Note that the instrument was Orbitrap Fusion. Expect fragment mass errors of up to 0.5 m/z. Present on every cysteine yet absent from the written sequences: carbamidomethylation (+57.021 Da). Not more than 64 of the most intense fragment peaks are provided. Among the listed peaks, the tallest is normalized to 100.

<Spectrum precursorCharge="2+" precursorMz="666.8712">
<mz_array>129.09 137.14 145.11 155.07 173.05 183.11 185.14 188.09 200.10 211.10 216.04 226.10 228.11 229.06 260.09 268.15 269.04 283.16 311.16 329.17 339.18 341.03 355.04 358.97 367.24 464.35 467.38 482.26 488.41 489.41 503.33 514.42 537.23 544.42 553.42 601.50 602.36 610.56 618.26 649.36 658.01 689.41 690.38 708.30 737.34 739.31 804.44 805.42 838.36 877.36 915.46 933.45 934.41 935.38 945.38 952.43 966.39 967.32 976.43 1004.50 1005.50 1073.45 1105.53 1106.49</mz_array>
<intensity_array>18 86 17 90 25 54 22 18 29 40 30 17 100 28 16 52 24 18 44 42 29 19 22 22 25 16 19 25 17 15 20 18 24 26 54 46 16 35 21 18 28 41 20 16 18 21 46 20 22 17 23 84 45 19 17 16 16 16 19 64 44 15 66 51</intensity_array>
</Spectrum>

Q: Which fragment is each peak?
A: {"y1+ +K[Label:13C(6)15N(2)]": 155.07, "y2+ +I": 268.15, "y3+ +V": 367.24, "y4+ +D": 482.26, "y5+ +K[Label:13C(6)15N(2)]": 618.26, "y6+ +A": 689.41, "y7+ +D": 804.44, "y8+ +E": 933.45, "y8++": 467.38, "y9+ +A": 1004.50, "y10+ +T": 1105.53, "y10++": 553.42, "y11++ +N": 610.56, "b2+ +LN": 228.11, "b3+ +T": 329.17, "b9+": 966.39, "y1-H2O+": 137.14, "y8-H2O+": 915.46, "b2-NH3+": 211.10, "b3-H2O+": 311.16, "a2+": 200.10, "p-H2O++": 658.01, "y6+ 13C": 690.38, "y7+ 13C": 805.42, "y8+ 13C": 934.41, "y9+ 13C": 1005.50, "y10+ 13C": 1106.49}

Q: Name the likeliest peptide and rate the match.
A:
1) LNTAEDAK[Label:13C(6)15N(2)]DVIK[Label:13C(6)15N(2)] [99%]

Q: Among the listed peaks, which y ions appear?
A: y1, y2, y3, y4, y5, y6, y7, y8, y9, y10 and y11.

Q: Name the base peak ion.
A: Peak m/z 228.11 -> b2+: the first 2 residues (LN), charge 1+.

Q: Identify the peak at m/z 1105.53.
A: The ion at m/z 1105.53 is y10+, corresponding to the last 10 residues (TAEDAKDVIK), charge 1+.